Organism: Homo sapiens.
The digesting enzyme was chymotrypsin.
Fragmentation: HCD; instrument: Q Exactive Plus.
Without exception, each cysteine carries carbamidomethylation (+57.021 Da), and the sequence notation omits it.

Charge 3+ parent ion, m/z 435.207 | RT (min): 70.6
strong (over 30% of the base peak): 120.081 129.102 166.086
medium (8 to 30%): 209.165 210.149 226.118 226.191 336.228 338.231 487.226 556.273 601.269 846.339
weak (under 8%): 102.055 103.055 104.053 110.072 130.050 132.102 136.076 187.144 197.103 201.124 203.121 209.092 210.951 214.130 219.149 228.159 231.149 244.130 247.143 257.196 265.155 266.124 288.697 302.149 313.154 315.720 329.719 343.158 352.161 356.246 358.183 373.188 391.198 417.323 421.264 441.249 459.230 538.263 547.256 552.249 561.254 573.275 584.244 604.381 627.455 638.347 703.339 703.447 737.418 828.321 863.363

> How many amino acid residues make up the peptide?
Peptide length = 11 residues.

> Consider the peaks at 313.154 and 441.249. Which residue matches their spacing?
The residue mass of lysine (K) is 128.095, which matches the gap of 128.095.

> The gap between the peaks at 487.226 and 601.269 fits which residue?
Taking the difference yields 114.043, in agreement with asparagine (N), residue mass 114.043.

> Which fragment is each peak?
{"y1": 166.086, "y2": 313.154, "y3": 441.249, "y4": 556.273, "y5": 703.339, "b2": 214.130, "b4": 358.183, "b5": 487.226, "b6": 601.269, "b8": 863.363, "y4-H2O": 538.263, "b2-NH3": 197.103, "b6-NH3": 584.244, "b8-NH3": 846.339, "b10-NH3^2+": 561.254, "a5": 459.230, "a6": 573.275, "internal DK": 244.130, "internal FDK": 391.198, "imm(E)": 102.055, "imm(F)": 120.081}

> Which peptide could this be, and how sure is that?
1) GRSGENFDKFF | 0.99

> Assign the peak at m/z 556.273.
m/z 556.273: y4, the last 4 residues (DKFF), charge 1+.